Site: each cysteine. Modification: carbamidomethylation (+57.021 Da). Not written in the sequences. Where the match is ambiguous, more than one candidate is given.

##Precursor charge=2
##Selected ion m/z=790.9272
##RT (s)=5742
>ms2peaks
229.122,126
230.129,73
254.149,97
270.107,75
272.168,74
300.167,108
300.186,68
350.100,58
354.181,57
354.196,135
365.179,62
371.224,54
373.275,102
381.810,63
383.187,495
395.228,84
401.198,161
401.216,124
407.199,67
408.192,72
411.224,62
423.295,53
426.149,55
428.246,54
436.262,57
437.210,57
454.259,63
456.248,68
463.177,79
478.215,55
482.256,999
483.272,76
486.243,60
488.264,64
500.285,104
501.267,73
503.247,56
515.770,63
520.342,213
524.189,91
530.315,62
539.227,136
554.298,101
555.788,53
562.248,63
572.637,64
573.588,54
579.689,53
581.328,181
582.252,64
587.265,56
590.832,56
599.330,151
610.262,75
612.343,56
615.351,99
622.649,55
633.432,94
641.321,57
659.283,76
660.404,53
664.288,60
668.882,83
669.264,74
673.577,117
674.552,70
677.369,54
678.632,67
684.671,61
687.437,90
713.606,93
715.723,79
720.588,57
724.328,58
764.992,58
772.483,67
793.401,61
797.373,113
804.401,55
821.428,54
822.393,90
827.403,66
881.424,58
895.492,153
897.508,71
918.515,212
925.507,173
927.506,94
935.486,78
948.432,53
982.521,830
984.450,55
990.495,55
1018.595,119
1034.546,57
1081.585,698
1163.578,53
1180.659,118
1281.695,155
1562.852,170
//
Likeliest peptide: DLATVVSDM[Oxidation]IFLLK
Conf.: firm
PTMs: oxidation on M9
Elemental formula: C72H121N15O22S
Precursor error: -8.4 ppm
Share of listed intensity explained: 44%
Cleavages seen: 9 of 13
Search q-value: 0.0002
Protein match: Carboxypeptidase (SCPEP1, Q2NKZ9)
Observed mass: 1579.840 Da
Residues whose order the peaks leave open: D1-L2, D8-M9, L12-K14
Fragment matches:
| m/z | ion |
|---|---|
| 373.275 | y3 +LLK |
| 520.342 | y4 +F |
| 633.432 | y5 +I |
| 895.492 | y7 +DM[Oxidation] |
| 982.521 | y8 +S |
| 1081.585 | y9 +V |
| 1180.659 | y10 +V |
| 590.832 | y10^2+ |
| 1281.695 | y11 +T |
| 229.122 | b2 +DL |
| 401.198 | b4 +AT |
| 599.330 | b6 +VV |
| 948.432 | b9 +SDM[Oxidation] |
| 383.187 | b4-H2O |
| 482.256 | b5-H2O |
| 581.328 | b6-H2O |
| 350.100 | internal SDM[Oxidation] |
| 371.224 | internal ATVV |
| 408.192 | internal M[Oxidation]IF |

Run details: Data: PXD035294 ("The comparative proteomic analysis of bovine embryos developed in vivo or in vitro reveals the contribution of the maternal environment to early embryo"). The analysed material came from Bos taurus. Proteins were subjected to digestion with trypsin. Instrument used: timsTOF.